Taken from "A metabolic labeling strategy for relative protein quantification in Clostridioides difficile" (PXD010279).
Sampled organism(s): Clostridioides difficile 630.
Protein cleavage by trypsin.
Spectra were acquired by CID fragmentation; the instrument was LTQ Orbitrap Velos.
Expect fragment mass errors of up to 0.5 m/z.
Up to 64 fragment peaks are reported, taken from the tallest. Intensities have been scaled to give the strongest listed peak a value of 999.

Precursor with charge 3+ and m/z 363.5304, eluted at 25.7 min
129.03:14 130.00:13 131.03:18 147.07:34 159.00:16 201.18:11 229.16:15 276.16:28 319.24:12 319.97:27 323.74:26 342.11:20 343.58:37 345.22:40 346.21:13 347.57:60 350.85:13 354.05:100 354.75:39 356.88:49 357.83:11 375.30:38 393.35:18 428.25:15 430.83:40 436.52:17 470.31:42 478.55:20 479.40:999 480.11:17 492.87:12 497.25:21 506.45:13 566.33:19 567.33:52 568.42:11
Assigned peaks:
276.16	y2
375.30	y3
430.83	y7(2+)
479.40	y8(2+)
ID: MPDKEIVTR - 0.98
Intensity explained: 57% | Bond coverage: 4 of 8 | Organism: Clostridioides difficile | Residues the ladder does not order: D3-I6, T8-R9